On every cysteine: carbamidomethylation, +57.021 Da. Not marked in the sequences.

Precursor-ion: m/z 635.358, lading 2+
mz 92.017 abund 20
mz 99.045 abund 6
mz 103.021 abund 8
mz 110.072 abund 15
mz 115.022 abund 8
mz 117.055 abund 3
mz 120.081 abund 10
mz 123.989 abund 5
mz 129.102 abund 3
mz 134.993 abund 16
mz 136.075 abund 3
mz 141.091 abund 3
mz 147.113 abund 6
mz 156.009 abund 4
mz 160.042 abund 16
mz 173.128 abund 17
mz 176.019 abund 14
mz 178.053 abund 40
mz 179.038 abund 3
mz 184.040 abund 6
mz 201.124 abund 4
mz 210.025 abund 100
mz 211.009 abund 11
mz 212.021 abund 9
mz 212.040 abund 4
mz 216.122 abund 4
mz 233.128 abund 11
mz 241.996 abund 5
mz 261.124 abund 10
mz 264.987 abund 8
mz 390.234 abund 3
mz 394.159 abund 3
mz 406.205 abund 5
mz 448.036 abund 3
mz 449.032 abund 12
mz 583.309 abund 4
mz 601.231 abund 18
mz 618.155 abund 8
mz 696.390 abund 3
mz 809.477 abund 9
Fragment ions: 147.11 = y(1) +K, 583.31 = y(5), 696.39 = y(6) +I, 809.48 = y(7) +I, 201.12 = b(2) +SI, 129.10 = y(1)-18, 173.13 = a(2), 136.08 = Imm-Y
Rank 1: SIPYIISYVSK (85%); or something else (15%)
Modifications: none
Molecular formula: C61H96N12O17
Calculated monoisotopic mass: 1268.7016 Da
Matched intensity: 11%
Bond coverage: 5 of 10
Source protein: Oxaloacetate tautomerase FAHD1, mitochondrial (FAHD1, Q6P587)
Taxon: Homo sapiens
Observed mass: 1268.701 Da
Stretches of unproven order: S1-I2, P3-Y4, S7-S10

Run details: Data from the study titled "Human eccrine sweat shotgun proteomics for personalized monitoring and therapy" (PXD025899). The sample was sourced from Homo sapiens. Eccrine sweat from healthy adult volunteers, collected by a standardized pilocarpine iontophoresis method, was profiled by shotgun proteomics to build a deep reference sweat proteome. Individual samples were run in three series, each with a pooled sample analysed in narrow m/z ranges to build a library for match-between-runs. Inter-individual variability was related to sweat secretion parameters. Experimental condition: material: eccrine sweat; clinical group: healthy. Enzymatic digestion was performed using trypsin. Instrument for these spectra: Q Exactive Plus. Where isotope peaks gave a fragment's charge, it was converted to its singly charged m/z.